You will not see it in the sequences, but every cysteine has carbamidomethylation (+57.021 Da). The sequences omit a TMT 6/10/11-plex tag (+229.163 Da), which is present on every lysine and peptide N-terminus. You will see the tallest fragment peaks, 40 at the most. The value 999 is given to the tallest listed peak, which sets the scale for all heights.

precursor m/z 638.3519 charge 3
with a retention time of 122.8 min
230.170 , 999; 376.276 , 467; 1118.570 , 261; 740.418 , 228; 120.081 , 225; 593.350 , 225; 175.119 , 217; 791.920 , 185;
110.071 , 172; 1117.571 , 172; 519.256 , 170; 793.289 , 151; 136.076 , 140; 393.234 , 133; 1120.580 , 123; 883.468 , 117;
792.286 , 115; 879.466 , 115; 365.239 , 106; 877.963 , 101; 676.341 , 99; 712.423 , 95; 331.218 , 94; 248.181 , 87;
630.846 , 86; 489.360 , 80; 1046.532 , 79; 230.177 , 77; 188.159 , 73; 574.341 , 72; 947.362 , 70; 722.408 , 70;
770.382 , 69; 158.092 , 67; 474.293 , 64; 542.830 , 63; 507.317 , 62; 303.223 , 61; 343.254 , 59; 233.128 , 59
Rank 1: not identified
Neutral mass: 1912.034 Da

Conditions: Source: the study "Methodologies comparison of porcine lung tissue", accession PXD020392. Biological source: Sus scrofa domesticus. The sample: material: lung tissue; tmt mix: control and hydrogen sulfide inhalation lung samples; fraction: fraction 4. enzyme=trypsin. Spectra were acquired by HCD fragmentation; the instrument was Orbitrap Fusion Lumos.